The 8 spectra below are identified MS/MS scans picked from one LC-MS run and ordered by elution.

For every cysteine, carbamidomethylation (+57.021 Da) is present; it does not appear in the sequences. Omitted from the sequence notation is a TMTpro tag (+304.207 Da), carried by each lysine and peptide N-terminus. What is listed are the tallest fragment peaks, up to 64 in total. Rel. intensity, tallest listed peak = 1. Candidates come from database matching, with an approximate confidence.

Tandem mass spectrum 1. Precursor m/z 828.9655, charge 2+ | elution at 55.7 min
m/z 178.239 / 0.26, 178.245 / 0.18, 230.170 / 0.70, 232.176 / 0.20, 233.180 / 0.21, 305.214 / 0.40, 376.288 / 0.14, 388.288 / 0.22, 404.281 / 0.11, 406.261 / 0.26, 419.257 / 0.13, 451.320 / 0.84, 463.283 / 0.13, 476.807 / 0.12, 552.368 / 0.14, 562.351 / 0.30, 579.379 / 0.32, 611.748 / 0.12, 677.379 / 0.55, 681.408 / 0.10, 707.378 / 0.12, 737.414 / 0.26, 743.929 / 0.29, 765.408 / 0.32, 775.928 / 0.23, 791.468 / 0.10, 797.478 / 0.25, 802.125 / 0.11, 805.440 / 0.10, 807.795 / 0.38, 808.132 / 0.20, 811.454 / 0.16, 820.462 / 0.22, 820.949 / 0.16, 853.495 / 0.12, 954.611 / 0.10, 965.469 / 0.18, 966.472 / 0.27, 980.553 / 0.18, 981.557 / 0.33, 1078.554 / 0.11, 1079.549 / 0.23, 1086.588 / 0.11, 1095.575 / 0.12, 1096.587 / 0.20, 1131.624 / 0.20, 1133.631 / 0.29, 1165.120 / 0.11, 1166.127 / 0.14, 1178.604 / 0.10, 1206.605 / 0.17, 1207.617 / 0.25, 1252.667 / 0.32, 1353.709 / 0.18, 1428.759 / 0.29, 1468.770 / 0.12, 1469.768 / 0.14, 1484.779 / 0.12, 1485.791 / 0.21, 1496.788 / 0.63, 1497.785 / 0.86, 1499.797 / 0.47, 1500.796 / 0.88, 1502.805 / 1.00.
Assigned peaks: 305.214 = tag ion, 406.261 = b1+, 451.320 = y1+, 463.283 = b2+, 562.351 = b3+, 579.379 = y2+, 677.379 = b4+, 805.440 = b5+, 965.469 = b6+, 980.553 = y5+, 1078.554 = b7+, 1095.575 = y6+, 1206.605 = b8+, 1207.617 = b8+ isotope
Plausible peptides:
1) TGVDQCIQK, 0.99

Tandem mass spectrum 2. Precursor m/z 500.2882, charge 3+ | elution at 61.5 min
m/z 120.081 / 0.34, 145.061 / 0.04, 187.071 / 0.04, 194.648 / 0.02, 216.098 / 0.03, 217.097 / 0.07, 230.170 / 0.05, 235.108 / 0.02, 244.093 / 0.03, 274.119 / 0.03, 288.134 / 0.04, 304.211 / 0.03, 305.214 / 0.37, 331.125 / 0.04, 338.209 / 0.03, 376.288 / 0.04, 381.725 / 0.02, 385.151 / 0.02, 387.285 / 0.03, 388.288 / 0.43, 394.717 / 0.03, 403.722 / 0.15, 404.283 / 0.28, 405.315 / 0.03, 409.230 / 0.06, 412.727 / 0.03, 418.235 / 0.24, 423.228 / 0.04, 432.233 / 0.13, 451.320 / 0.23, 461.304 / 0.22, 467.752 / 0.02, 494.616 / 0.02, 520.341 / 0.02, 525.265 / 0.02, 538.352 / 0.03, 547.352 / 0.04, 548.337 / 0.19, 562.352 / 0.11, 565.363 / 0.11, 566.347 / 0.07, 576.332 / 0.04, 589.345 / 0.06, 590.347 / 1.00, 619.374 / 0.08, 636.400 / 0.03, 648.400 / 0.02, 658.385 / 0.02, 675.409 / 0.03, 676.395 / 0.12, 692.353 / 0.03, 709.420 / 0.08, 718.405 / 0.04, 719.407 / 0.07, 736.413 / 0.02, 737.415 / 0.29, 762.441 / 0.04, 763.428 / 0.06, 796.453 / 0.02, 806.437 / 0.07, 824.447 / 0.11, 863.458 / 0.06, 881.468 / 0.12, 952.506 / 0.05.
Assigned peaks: 305.214 = tag ion, 412.727 = y4++, 451.320 = y1+, 494.616 = prec-NH3+++, 547.352 = y2-H2O+, 548.337 = y2-NH3+, 565.363 = y2+, 658.385 = b3-NH3+, 675.409 = b3+, 676.395 = y3-NH3+, 806.437 = b4+, 824.447 = y4+
Plausible peptides:
1) QLEMQNK, 0.90

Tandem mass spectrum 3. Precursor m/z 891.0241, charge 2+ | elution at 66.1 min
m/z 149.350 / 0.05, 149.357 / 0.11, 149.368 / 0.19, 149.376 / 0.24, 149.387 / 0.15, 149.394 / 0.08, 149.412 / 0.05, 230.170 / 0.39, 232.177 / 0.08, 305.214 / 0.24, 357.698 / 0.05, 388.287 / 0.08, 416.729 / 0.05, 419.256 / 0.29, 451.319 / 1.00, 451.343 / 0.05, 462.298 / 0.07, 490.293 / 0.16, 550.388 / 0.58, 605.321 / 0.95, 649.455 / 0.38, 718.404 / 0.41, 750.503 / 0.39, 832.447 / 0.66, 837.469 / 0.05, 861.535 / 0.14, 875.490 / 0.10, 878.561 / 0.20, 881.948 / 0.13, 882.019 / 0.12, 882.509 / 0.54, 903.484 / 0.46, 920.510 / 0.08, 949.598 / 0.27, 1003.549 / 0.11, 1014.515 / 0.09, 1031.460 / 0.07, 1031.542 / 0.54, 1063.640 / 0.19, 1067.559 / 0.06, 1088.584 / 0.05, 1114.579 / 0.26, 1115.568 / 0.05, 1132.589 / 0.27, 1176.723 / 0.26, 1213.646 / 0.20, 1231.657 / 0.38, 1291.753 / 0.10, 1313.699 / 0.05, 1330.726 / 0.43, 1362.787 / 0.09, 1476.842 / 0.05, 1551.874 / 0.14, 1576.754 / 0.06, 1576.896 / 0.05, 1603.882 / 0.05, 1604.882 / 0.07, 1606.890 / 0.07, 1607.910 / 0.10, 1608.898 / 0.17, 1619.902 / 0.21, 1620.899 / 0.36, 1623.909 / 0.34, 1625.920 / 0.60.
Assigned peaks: 305.214 = tag ion, 419.256 = b1+, 451.319 = y1+, 462.298 = a2+, 490.293 = b2+, 550.388 = y2+, 605.321 = b3+, 649.455 = y3+, 718.404 = b4+, 750.503 = y4+, 832.447 = b5+, 861.535 = y5-NH3+, 875.490 = a6+, 878.561 = y5+, 882.019 = prec-H2O++, 882.509 = prec-NH3++, 903.484 = b6+, 949.598 = y6+, 1003.549 = a7+, 1014.515 = b7-NH3+, 1031.542 = b7+, 1063.640 = y7+, 1114.579 = b8-H2O+, 1115.568 = b8-NH3+, 1132.589 = b8+, 1176.723 = y8+, 1213.646 = b9-H2O+, 1231.657 = b9+, 1291.753 = y9+, 1313.699 = b10-NH3+, 1330.726 = b10+, 1362.787 = y10+
Plausible peptides:
1) NADLNAQTVVK, 0.99

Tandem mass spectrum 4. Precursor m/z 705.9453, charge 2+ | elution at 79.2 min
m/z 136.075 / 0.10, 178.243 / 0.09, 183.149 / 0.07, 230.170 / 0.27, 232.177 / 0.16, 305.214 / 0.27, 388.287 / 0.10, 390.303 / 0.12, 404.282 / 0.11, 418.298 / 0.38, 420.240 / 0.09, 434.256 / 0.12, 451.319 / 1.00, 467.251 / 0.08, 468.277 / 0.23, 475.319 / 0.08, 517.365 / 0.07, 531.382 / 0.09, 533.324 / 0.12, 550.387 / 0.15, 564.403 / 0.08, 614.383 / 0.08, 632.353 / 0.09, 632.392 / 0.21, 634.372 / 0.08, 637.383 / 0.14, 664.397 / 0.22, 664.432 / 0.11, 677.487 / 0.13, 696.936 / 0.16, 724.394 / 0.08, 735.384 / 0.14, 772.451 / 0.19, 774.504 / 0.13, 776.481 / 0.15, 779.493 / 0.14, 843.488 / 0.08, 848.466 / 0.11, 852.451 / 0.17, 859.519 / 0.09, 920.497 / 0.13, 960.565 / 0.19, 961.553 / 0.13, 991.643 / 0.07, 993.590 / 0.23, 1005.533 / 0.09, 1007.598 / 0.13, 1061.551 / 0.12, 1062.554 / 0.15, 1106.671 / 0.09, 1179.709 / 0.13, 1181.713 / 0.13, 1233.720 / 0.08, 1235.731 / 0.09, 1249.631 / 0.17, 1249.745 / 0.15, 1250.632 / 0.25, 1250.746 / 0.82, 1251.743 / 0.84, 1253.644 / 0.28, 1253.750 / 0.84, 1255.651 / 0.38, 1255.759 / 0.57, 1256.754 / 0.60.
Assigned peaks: 305.214 = tag ion, 420.240 = b1+, 451.319 = y1+, 533.324 = b2+, 550.387 = y2+, 634.372 = b3+, 664.432 = y4+, 696.936 = prec-H2O++, 843.488 = b6-H2O+, 960.565 = b7+, 991.643 = y7+
Plausible peptides:
1) DLTLGGVK, 0.85

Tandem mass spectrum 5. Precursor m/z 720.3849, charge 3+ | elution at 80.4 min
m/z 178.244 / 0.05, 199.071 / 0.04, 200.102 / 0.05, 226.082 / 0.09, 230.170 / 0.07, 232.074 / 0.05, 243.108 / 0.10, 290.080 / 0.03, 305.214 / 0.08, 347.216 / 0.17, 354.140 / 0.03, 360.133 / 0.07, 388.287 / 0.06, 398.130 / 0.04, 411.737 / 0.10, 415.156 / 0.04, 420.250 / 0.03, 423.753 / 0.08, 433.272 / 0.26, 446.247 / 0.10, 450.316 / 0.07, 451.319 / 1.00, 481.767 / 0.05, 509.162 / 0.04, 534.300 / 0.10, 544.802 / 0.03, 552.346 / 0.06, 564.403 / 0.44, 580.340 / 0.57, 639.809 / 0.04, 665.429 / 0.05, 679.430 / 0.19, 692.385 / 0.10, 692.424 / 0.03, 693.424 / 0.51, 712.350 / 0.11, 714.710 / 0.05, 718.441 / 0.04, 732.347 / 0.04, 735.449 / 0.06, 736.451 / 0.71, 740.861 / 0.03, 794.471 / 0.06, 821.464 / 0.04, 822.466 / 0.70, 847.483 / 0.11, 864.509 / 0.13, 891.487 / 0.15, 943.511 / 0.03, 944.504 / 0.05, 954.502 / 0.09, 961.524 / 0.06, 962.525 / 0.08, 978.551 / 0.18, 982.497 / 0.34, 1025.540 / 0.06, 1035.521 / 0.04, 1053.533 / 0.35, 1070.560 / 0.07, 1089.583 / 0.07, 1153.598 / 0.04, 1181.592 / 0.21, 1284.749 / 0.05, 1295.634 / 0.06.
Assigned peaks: 200.102 = internal AQ, 232.074 = internal CA, 243.108 = internal QN, 290.080 = internal EC, 305.214 = tag ion, 360.133 = internal CAQ, 415.156 = internal NQGD, 423.753 = y5-H2O++, 433.272 = b1+, 451.319 = y1+, 544.802 = y7-H2O++, 552.346 = a2+, 564.403 = y2+, 580.340 = b2+, 665.429 = a3+, 679.430 = y3+, 693.424 = b3+, 714.710 = prec-NH3+++, 718.441 = y4-H2O+, 736.451 = y4+, 794.471 = a4+, 822.466 = b4+, 847.483 = y5-NH3+, 864.509 = y5+, 954.502 = a5+, 961.524 = y6-NH3+, 978.551 = y6+, 982.497 = b5+, 1025.540 = a6+, 1035.521 = b6-H2O+, 1053.533 = b6+, 1089.583 = y7-NH3+, 1153.598 = a7+, 1181.592 = b7+, 1295.634 = b8+
Plausible peptides:
1) QFLECAQNQGDIK, 0.99

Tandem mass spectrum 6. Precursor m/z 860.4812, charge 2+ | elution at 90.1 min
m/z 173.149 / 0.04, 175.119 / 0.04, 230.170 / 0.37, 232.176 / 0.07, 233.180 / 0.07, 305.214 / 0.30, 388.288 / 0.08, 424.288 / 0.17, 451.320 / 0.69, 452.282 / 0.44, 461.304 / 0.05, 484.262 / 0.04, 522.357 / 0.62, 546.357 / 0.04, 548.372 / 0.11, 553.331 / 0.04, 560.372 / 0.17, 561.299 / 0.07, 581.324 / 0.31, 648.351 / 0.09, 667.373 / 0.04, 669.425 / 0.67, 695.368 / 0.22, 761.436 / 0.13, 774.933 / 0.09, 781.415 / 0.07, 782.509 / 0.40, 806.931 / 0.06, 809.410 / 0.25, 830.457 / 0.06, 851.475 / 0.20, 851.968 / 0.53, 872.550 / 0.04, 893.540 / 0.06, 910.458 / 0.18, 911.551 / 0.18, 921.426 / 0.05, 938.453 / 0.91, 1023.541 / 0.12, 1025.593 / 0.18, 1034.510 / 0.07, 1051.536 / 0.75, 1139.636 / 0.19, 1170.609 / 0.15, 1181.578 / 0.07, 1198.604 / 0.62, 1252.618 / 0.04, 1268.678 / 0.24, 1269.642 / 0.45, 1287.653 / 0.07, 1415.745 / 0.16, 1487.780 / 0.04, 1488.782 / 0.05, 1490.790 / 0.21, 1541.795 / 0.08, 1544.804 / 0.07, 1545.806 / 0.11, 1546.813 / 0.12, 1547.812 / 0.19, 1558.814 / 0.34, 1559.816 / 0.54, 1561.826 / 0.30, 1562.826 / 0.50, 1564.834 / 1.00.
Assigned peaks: 305.214 = tag ion, 424.288 = a1+, 451.320 = y1+, 452.282 = b1+, 522.357 = y2+, 553.331 = a2+, 581.324 = b2+, 667.373 = a3+, 669.425 = y3+, 695.368 = b3+, 781.415 = a4+, 782.509 = y4+, 809.410 = b4+, 851.475 = prec-H2O++, 851.968 = prec-NH3++, 893.540 = y5-H2O+, 910.458 = a5+, 911.551 = y5+, 921.426 = b5-NH3+, 938.453 = b5+, 1023.541 = a6+, 1025.593 = y6+, 1034.510 = b6-NH3+, 1051.536 = b6+, 1139.636 = y7+, 1170.609 = a7+, 1181.578 = b7-NH3+, 1198.604 = b7+, 1252.618 = b8-NH3+, 1268.678 = y8+, 1269.642 = b8+
Plausible peptides:
1) FENNELFAK, 0.99

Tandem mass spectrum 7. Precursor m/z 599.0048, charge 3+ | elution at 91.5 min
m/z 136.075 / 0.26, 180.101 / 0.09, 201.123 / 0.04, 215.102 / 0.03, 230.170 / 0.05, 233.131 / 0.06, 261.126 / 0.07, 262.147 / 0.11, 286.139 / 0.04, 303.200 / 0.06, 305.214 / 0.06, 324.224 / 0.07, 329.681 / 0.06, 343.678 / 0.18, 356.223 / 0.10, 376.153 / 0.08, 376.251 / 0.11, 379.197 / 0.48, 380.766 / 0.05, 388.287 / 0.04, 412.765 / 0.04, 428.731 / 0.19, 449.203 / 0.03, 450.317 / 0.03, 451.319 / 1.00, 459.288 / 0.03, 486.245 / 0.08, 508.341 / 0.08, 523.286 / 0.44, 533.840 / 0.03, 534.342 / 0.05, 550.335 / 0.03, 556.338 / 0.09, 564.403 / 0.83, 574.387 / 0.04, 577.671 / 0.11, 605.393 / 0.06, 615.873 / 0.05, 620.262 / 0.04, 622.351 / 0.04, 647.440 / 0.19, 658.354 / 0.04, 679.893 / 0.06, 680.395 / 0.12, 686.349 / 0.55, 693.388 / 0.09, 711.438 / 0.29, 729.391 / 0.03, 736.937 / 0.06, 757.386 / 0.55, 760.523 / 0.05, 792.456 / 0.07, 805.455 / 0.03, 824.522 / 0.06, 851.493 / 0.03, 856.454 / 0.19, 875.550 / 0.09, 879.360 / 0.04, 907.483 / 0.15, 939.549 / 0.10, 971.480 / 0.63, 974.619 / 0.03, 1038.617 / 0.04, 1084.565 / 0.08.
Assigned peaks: 136.075 = Y immonium, 215.102 = internal VD, 233.131 = internal LM[+15.9949]-CO, 261.126 = internal LM[+15.9949], 286.139 = internal AVD, 305.214 = tag ion, 324.224 = y3-CH4SO++, 356.223 = y3++, 376.153 = internal DLM[+15.9949], 376.251 = b1+, 380.766 = y4-CH4SO++, 412.765 = y4++, 449.203 = internal YAVD, 451.319 = y1+, 459.288 = b2-CH4SO+, 523.286 = b2+, 564.403 = y2+, 577.671 = prec-CH4SO+++, 622.351 = b3-CH4SO+, 647.440 = y3-CH4SO+, 658.354 = a3+, 686.349 = b3+, 693.388 = b4-CH4SO+, 711.438 = y3+, 729.391 = a4+, 757.386 = b4+, 760.523 = y4-CH4SO+, 792.456 = b5-CH4SO+, 824.522 = y4+, 856.454 = b5+, 875.550 = y5-CH4SO+, 907.483 = b6-CH4SO+, 939.549 = y5+, 971.480 = b6+, 974.619 = y6-CH4SO+, 1038.617 = y6+, 1084.565 = b7+
Plausible peptides:
1) AM[+15.9949]YAVDLM[+15.9949]LK, 0.99

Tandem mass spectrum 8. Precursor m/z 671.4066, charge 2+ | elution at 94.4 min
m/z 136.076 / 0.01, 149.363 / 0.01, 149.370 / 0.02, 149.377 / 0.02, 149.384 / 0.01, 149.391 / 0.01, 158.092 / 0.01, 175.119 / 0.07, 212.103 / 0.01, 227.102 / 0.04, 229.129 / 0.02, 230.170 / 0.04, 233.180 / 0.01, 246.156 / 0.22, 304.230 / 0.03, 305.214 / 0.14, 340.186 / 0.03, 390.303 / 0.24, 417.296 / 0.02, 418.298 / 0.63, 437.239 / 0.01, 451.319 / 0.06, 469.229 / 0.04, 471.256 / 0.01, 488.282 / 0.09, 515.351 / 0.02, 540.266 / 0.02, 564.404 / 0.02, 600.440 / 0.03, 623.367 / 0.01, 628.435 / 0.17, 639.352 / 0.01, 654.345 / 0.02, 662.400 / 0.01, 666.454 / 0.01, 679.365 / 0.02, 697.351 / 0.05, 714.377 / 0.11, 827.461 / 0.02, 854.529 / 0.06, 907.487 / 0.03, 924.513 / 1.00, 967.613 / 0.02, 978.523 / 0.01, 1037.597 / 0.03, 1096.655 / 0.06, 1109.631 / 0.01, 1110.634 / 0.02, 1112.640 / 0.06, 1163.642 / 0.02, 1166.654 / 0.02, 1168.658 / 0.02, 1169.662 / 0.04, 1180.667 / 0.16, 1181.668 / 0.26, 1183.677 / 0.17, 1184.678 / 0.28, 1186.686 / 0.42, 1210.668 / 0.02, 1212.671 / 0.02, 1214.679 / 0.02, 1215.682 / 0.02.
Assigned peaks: 158.092 = y1-NH3+, 175.119 = y1+, 227.102 = internal PE, 229.129 = y2-NH3+, 246.156 = y2+, 305.214 = tag ion, 340.186 = internal IPE, 390.303 = a1+, 418.298 = b1+, 437.239 = internal PIPE, 469.229 = internal PELE, 471.256 = y4-NH3+, 488.282 = y4+, 515.351 = b2+, 540.266 = internal PELEA, 600.440 = a3+, 628.435 = b3+, 662.400 = prec-H2O++, 679.365 = internal PIPELE, 697.351 = y6-NH3+, 714.377 = y6+, 827.461 = y7+, 854.529 = b5+, 907.487 = y8-NH3+, 924.513 = y8+, 967.613 = b6+, 1096.655 = b7+
Plausible peptides:
1) IPIPELEAR, 0.99

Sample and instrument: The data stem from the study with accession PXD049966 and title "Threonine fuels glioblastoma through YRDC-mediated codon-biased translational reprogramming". Source organism: Homo sapiens. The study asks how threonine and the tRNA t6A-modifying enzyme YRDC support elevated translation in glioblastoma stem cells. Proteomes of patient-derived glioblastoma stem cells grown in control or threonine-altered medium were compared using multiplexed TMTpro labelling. The digestion used trypsin. The spectra come from Orbitrap Fusion Lumos, and fragmentation was by HCD.